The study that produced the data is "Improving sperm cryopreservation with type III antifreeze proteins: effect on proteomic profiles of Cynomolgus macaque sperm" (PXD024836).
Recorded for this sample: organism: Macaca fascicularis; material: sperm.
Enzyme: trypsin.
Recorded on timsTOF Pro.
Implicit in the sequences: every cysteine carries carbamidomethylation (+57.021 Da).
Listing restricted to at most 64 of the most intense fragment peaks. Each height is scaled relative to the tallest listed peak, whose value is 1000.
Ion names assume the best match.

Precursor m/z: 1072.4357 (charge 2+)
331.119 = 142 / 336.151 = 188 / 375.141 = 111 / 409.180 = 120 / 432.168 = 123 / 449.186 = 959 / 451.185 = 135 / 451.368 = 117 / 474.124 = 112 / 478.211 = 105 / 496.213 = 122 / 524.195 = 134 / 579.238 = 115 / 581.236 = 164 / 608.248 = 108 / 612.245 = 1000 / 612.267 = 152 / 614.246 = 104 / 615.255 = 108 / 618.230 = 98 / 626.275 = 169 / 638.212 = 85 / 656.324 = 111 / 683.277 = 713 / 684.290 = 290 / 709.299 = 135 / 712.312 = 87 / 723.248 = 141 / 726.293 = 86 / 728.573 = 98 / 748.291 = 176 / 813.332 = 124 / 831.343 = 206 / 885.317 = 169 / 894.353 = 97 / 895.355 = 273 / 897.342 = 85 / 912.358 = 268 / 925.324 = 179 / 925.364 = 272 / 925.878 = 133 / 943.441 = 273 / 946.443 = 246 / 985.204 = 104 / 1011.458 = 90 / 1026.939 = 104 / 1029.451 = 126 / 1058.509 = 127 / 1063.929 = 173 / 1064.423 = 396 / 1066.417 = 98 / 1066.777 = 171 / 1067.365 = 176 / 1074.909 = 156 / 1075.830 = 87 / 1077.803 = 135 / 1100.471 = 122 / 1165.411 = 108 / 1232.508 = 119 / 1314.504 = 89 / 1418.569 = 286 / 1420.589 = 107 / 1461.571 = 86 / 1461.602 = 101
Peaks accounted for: 449.186 -> y4 | 612.245 -> y5 +Y | 683.277 -> y6 +A | 943.441 -> y8 +LF | 1232.508 -> y10 +CE | 1418.569 -> y12 +GE | 925.364 -> y16 2+ | 409.180 -> b3 +FFN | 496.213 -> b4 +S | 726.293 -> b6 +ET | 912.358 -> b8 +GE | 1314.504 -> b11 +CEL | 1461.602 -> b12 +F | 375.141 -> y3-NH3 | 432.168 -> y4-NH3 | 813.332 -> y7-NH3 | 608.248 -> y10-NH3 2+ | 478.211 -> b4-H2O | 894.353 -> b8-H2O | 895.355 -> b8-NH3 | 1063.929 -> precursor-NH3 2+ | 331.119 -> int(NSE) | 1064.423 -> precursor-NH3 2+ 13C
Top hit: FFNSETGECELFAYGGCR (firm, 99%)
Monoisotopic mass: 2142.8775 Da
Precursor mass error: -9.6 ppm
Backbone bonds with an ion: 10 of 17
Measured neutral mass: 2142.857 Da
Cleavage: one end was not made by the enzyme